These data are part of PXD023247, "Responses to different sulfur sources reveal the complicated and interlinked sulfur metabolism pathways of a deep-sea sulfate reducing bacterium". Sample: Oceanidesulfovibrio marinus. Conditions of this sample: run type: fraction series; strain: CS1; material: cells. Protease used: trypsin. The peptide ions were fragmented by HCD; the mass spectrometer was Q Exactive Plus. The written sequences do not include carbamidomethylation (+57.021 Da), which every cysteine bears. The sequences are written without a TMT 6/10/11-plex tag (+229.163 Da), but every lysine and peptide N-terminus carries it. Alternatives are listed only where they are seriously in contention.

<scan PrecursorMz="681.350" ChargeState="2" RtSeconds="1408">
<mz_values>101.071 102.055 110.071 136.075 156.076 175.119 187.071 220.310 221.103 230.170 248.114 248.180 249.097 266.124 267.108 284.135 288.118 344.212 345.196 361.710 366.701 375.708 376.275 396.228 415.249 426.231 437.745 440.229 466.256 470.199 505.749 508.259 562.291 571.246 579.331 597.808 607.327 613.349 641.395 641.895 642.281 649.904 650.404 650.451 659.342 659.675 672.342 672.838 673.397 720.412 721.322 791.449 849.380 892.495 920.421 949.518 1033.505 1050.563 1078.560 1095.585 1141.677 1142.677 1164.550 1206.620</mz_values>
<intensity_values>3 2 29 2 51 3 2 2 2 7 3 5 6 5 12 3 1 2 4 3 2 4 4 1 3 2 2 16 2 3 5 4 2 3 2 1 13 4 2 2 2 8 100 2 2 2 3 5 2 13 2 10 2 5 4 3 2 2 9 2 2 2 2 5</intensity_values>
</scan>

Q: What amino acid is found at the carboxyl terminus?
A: Histidine [H].

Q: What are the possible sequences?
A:
1. DYVIATGEQH - secure, 99%

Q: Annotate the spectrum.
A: 101.071 = imm(Q) | 102.055 = imm(E) | 110.071 = imm(H) | 136.075 = imm(Y) | 156.076 = y1 | 187.071 = int. GE | 230.170 = intact tag | 266.124 = y2-H2O | 267.108 = y2-NH3 | 284.135 = y2 | 288.118 = int. TGE | 345.196 = b1 | 470.199 = y4 | 508.259 = b2 | 571.246 = y5 | 579.331 = a3 | 607.327 = b3 | 642.281 = y6 | 672.342 = prec-H2O^2 | 672.838 = prec-NH3^2 | 720.412 = b4 | 791.449 = b5 | 892.495 = b6 | 949.518 = b7 | 1050.563 = a8 | 1078.560 = b8 | 1206.620 = b9

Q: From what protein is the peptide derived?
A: GDP-mannose 4,6-dehydratase (gmd, A0A6P1ZKI0), residues 248 to 257.